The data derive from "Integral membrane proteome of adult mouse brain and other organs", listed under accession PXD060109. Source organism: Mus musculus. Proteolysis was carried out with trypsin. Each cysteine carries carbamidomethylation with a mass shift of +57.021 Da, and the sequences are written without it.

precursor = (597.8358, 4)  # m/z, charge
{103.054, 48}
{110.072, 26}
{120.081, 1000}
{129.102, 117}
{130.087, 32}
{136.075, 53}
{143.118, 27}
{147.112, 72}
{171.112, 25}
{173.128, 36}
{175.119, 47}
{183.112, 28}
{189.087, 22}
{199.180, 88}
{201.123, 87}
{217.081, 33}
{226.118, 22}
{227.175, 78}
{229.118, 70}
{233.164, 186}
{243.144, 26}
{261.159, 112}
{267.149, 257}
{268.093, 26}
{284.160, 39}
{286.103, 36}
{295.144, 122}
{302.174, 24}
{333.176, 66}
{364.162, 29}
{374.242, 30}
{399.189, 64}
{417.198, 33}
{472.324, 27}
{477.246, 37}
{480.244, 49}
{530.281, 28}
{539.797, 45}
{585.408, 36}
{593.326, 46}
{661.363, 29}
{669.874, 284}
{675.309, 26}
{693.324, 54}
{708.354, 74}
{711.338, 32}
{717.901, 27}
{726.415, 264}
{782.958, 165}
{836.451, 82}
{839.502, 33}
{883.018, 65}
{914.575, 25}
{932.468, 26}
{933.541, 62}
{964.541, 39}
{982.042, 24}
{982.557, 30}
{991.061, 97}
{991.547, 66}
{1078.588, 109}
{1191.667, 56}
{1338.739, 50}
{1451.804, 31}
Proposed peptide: FFIDTSIILFLNKKDLFGEK - 99%
Intensity explained: 84% | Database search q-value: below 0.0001
Identified fragments: 120.081 Imm-F, 669.874 y11++, 726.415 y12++, 267.149 a2, 233.164 internal-FI-CO, 782.958 y13++, 295.144 b2, 129.102 y1-H2O, 261.159 internal-FI, 1078.588 y9, 991.061 y17++, 199.180 internal-II-CO, 201.123 internal-SI, 836.451 y7, 227.175 internal-II, 708.354 y6, 147.112 y1, 229.118 internal-ID, 333.176 y3, 883.018 y15++, 933.541 y16++, 1191.667 y10, 693.324 b6-H2O, 1338.739 y11, 480.244 y4, 593.326 y5, 539.797 y9++, 964.541 y8, 173.128 internal-SI-CO, 417.198 internal-IDTS, 839.502 y14++, 217.081 internal-DT, 130.087 y1-NH3, 711.338 b6, 374.242 internal-ILF, 661.363 y11-NH3++, 183.112 internal-SI-H2O, 717.901 y12-NH3++, 243.144 internal-NK, 982.042 y17-H2O++, 189.087 internal-TS